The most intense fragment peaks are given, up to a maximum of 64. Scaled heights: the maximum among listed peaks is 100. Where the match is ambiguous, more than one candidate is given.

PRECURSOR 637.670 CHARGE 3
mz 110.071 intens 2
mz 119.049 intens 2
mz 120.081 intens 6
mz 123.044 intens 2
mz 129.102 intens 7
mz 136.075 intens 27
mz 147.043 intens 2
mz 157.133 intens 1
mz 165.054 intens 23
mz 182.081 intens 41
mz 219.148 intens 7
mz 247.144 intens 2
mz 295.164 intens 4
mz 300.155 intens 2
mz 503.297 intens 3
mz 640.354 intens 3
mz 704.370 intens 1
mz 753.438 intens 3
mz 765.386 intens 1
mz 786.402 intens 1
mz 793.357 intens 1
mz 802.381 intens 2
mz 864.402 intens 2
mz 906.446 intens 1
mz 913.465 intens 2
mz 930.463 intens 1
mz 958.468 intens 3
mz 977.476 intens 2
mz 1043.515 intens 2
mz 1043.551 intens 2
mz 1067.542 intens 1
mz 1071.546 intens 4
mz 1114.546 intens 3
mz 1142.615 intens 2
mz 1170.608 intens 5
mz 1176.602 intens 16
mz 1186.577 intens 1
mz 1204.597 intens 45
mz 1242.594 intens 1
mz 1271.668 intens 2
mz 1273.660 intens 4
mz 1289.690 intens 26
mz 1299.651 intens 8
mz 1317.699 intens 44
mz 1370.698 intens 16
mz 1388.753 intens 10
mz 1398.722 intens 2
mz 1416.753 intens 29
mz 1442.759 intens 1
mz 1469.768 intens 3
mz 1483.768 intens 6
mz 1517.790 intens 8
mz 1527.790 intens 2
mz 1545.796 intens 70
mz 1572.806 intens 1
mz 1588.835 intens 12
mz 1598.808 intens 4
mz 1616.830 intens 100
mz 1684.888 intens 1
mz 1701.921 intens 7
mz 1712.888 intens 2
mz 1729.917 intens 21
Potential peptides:
#1 FVKQHLC[Carbamidomethyl]GPHLVEALY [0.99]
Formula: C89H135N23O22S
Theoretical neutral mass: 1909.9873 Da
Matched intensity: 69%
Protein match: Insulin-1 (Ins1, P01325)
Protein positions: 25-40
Neutral mass: 1909.988 Da
Order not shown by the fragments: F1-V2, K3-Q4, G8-P9, L11-V12
Ion assignments:
mz 110.071 intens 2 "imm H"
mz 119.049 intens 2 "?"
mz 120.081 intens 6 "imm F"
mz 123.044 intens 2 "?"
mz 129.102 intens 7 "?"
mz 136.075 intens 27 "imm Y"
mz 147.043 intens 2 "?"
mz 157.133 intens 1 "?"
mz 165.054 intens 23 "?"
mz 182.081 intens 41 "y1"
mz 219.148 intens 7 "a2"
mz 247.144 intens 2 "b2"
mz 295.164 intens 4 "y2"
mz 300.155 intens 2 "int(VEA)"
mz 503.297 intens 3 "b4"
mz 640.354 intens 3 "b5"
mz 704.370 intens 1 "?"
mz 753.438 intens 3 "b6"
mz 765.386 intens 1 "?"
mz 786.402 intens 1 "?"
mz 793.357 intens 1 "?"
mz 802.381 intens 2 "?"
mz 864.402 intens 2 "?"
mz 906.446 intens 1 "?"
mz 913.465 intens 2 "b7"
mz 930.463 intens 1 "?"
mz 958.468 intens 3 "?"
mz 977.476 intens 2 "?"
mz 1043.515 intens 2 "?"
mz 1043.551 intens 2 "?"
mz 1067.542 intens 1 "b9"
mz 1071.546 intens 4 "?"
mz 1114.546 intens 3 "?"
mz 1142.615 intens 2 "?"
mz 1170.608 intens 5 "?"
mz 1176.602 intens 16 "a10"
mz 1186.577 intens 1 "?"
mz 1204.597 intens 45 "b10"
mz 1242.594 intens 1 "?"
mz 1271.668 intens 2 "?"
mz 1273.660 intens 4 "?"
mz 1289.690 intens 26 "?"
mz 1299.651 intens 8 "?"
mz 1317.699 intens 44 "?"
mz 1370.698 intens 16 "?"
mz 1388.753 intens 10 "a12"
mz 1398.722 intens 2 "?"
mz 1416.753 intens 29 "b12"
mz 1442.759 intens 1 "?"
mz 1469.768 intens 3 "?"
mz 1483.768 intens 6 "?"
mz 1517.790 intens 8 "a13"
mz 1527.790 intens 2 "b13-H2O"
mz 1545.796 intens 70 "b13"
mz 1572.806 intens 1 "?"
mz 1588.835 intens 12 "a14"
mz 1598.808 intens 4 "b14-H2O"
mz 1616.830 intens 100 "b14"
mz 1684.888 intens 1 "?"
mz 1701.921 intens 7 "a15"
mz 1712.888 intens 2 "b15-NH3"
mz 1729.917 intens 21 "b15"

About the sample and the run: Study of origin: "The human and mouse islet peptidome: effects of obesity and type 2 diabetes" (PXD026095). Species listed for the study: Homo sapiens and Mus musculus. The peptides under study were measured in the absence of a protease digestion step. Source instrument: Q Exactive.